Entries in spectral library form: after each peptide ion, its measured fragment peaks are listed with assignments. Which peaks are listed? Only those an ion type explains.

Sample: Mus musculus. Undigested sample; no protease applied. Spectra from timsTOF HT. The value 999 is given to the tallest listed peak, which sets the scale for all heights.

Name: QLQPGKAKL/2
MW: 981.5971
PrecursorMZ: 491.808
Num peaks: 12
242.1505 75 b2
331.2366 149 y3
352.2018 230 b3-H2O
354.2141 147 int(PGKA)
370.2119 261 b3
417.2541 333 b8-H2O++
482.3068 254 int(PGKAK)
482.8008 102 precursor-H2O++
516.3470 103 y5
613.4066 999 y6
724.4368 460 y7-NH3
741.4591 325 y7
ID confidence: 0.99

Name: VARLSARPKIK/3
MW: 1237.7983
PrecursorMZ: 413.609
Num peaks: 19
226.1576 45 int(PK)
327.2177 87 b3
377.7392 157 b7++
407.6052 104 precursor-H2O+++
407.9350 173 precursor-NH3+++
426.2685 73 b8++
481.7993 64 b9-NH3++
490.3131 999 b9++
526.3376 54 y9-NH3++
527.3262 48 b5
537.8475 86 b10-H2O++
546.8553 220 b10++
561.8593 165 y10-NH3++
570.3750 167 y10++
598.3674 92 b6
737.4437 172 b7-NH3
754.4716 46 b7
799.5117 54 y7
851.5198 60 b8
ID confidence: 0.99